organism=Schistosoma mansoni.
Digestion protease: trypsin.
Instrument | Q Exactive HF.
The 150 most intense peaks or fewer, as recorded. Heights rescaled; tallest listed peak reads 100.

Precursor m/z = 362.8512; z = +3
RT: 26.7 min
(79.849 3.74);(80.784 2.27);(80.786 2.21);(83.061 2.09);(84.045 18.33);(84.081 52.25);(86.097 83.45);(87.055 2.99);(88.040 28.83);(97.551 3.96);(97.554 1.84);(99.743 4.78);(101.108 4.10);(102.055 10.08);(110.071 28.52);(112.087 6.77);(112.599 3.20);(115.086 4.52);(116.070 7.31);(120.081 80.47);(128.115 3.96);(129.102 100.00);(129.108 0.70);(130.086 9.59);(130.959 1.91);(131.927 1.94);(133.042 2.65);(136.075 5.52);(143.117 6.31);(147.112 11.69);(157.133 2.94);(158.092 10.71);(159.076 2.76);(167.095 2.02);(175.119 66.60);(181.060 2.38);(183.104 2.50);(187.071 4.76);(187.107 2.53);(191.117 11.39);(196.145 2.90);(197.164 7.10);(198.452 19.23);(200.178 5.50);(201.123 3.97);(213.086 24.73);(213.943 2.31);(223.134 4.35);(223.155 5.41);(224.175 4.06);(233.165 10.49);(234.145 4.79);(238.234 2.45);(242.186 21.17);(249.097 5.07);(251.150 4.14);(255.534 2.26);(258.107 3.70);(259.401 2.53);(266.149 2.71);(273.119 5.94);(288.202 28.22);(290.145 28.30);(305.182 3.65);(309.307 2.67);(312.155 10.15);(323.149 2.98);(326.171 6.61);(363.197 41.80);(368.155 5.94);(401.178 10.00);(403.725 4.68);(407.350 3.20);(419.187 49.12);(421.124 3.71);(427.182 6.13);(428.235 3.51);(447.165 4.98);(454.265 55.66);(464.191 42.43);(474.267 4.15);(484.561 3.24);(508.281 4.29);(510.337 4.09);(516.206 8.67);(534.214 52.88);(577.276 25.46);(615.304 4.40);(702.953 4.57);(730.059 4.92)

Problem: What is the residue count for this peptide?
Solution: 9 residues long.

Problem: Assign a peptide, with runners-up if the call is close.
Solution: KLPDVDEDR
Posterior probability: 0.99

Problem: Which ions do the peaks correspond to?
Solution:
84.045  imm(E-H2O)
84.081  imm(K-NH3)
86.097  imm(L/I)
88.040  imm(D)
101.108  a1
102.055  imm(E)
112.087  imm(R-NH3)
158.092  y1-NH3
175.119  y1
224.175  b2-H2O
242.186  b2
273.119  y2-NH3
290.145  y2
312.155  int(PDV)
326.171  b6-NH3++
401.178  y3-H2O
419.187  y3
427.182  int(PDVD)
454.265  b4
516.206  y4-H2O
534.214  y4